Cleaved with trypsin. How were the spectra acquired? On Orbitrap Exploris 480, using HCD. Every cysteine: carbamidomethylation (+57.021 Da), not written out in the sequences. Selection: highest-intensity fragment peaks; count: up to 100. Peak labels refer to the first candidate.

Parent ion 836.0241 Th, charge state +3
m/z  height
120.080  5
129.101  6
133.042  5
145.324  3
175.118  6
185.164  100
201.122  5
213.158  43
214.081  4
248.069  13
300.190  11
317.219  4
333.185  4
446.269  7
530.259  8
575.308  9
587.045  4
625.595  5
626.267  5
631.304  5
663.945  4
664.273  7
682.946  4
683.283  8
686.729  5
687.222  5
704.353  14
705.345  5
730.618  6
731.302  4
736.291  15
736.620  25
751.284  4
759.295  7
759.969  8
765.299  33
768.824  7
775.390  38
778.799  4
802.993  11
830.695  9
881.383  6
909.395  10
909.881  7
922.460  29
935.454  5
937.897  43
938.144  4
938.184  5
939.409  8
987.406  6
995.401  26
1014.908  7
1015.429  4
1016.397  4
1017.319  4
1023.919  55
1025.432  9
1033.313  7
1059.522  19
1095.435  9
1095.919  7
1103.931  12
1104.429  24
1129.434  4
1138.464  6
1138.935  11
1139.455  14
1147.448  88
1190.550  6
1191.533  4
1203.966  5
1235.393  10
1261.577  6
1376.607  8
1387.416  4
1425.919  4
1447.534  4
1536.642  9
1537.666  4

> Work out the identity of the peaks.
- 185.164: a2
- 1147.448: y21 2+
- 1023.919: y19 2+
- 213.158: b2
- 937.897: y17 2+
- 775.390: y7
- 765.299: y21 3+
- 922.460: y8
- 995.401: y18 2+
- 736.620: y20 3+ 13C
- 1104.429: y20 2+ 13C
- 1059.522: y9
- 736.291: y20 3+
- 704.353: y6
- 248.069: int. SC
- 1103.931: y20 2+
- 300.190: b3
- 802.993: y22 3+
- 1138.935: y21-NH3 2+
- 909.395: y16 2+
- 1095.435: y20-NH3 2+
- 575.308: y5
- 1536.642: y13
- 530.259: y9 2+
- 1376.607: y12
- 768.824: y13 2+
- 446.269: y4
- 1014.908: y19-H2O 2+
- 1138.464: y21-H2O 2+
- 175.118: y1
- 1190.550: y10
- 1261.577: y11
- 201.122: int. IS
- 133.042: imm. C(cam)
- 1203.966: y22 2+
- 631.304: y11 2+
- 120.080: imm. F
- 1447.534: b14
- 333.185: y3
- 1129.434: b21-NH3 2+

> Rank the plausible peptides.
VISCGN(deam)GGSHCDAMHFAEELTGR (very strong)